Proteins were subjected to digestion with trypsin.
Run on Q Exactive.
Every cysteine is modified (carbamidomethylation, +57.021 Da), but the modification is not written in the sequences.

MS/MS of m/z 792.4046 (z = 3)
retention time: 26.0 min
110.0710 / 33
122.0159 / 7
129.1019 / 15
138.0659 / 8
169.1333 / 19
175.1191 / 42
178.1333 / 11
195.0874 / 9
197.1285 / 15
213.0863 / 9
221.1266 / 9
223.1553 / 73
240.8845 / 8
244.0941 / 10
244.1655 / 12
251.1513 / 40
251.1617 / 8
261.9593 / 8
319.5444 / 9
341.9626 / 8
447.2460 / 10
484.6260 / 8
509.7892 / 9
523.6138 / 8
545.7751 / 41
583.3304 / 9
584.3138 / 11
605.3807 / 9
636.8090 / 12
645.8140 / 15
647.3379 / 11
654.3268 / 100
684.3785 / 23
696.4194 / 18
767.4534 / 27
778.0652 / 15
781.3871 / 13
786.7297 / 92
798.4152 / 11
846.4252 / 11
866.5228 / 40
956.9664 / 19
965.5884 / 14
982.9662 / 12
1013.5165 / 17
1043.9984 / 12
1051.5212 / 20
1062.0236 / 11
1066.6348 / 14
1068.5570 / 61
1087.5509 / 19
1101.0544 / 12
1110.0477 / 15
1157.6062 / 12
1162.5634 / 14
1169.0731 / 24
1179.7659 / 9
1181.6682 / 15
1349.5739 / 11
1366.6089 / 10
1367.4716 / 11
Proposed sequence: RGHLFLQTDQPVYNPGQQVR with a sodium ion in place of a proton (+21.982 Da) (unlocalised)
Confidence: 0.40
Observed mass: 2374.192 Da
Ion assignments: immonium H = 110.0710, y1 = 175.1191, b4-NH3 = 447.2460, b9++ = 545.7751, y6 = 684.3785, y7-NH3 = 781.3871, p-NH3+++ = 786.7297, y7 = 798.4152, b14++ = 846.4252, b18++ = 1051.5212, b19++ = 1101.0544, y19++ = 1110.0477, y10 = 1157.6062